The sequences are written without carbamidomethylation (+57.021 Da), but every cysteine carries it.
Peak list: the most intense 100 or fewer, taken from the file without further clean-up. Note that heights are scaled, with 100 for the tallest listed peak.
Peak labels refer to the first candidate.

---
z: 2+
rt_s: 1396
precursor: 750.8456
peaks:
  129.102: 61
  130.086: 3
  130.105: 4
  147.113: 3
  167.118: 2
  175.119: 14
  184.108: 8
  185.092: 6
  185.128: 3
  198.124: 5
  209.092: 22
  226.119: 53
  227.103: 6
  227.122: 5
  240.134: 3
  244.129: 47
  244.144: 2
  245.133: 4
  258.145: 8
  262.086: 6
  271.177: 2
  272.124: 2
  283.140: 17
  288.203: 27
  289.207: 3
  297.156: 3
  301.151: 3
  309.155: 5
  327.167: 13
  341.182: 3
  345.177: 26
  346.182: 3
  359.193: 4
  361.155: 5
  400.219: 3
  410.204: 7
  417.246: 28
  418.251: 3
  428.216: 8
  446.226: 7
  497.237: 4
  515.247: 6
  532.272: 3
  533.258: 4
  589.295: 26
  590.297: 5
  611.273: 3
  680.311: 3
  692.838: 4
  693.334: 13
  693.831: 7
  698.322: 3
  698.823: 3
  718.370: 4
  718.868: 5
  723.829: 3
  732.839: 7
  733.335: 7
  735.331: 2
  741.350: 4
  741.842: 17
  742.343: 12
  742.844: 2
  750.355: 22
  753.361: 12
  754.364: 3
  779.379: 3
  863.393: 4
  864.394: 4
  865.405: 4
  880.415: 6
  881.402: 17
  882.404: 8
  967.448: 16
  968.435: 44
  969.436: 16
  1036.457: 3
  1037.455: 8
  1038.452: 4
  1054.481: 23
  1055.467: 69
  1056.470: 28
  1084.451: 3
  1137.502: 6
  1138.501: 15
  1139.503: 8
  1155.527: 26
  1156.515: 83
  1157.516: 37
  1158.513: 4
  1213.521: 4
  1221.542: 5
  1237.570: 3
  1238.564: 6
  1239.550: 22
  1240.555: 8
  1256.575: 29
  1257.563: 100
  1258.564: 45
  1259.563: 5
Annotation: 175.119 y1+ | 288.203 y2+ | 417.246 y3+ | 532.272 y4+ | 589.295 y5+ | 881.402 y7+ | 968.435 y8+ | 1055.467 y9+ | 1156.515 y10+ | 1257.563 y11+ | 693.334 y12++ | 244.129 b2+ | 345.177 b3+ | 446.226 b4+ | 533.258 b5+ | 1084.451 b10+ | 271.177 y2-NH3+ | 400.219 y3-NH3+ | 735.331 y6-NH3+ | 863.393 y7-H2O+ | 1037.455 y9-H2O+ | 1138.501 y10-H2O+ | 1239.550 y11-H2O+ | 226.119 b2-H2O+ | 227.103 b2-NH3+ | 327.167 b3-H2O+ | 428.216 b4-H2O+ | 515.247 b5-H2O+ | 741.842 precursor-H2O++ | 227.122 b2-H2O+ M+1 | 245.133 b2+ M+1 | 289.207 y2+ M+1 | 346.182 b3+ M+1 | 418.251 y3+ M+1 | 590.297 y5+ M+1 | 693.831 y12++ M+1 | 742.343 precursor-H2O++ M+1 | 742.844 precursor-H2O++ M+2 | 882.404 y7+ M+1 | 969.436 y8+ M+1 | 1038.452 y9-H2O+ M+1 | 1056.470 y9+ M+1 | 1139.503 y10-H2O+ M+1 | 1157.516 y10+ M+1 | 1158.513 y10+ M+2 | 1240.555 y11-H2O+ M+1 | 1258.564 y11+ M+1 | 1259.563 y11+ M+2
Interpretation: DKTTSSQ[Deamidated]YGDELR 95%
Modifications: deamidation on Q7 | Explained intensity: 68% | Cleavages seen: 11 of 12 | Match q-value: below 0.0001

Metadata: The sample was prepared from Prevotella intermedia ATCC 25611 = DSM 20706. Recorded for this sample: strain: ATCC 25611. Digestion protease: trypsin. Data were collected on Orbitrap Fusion Lumos.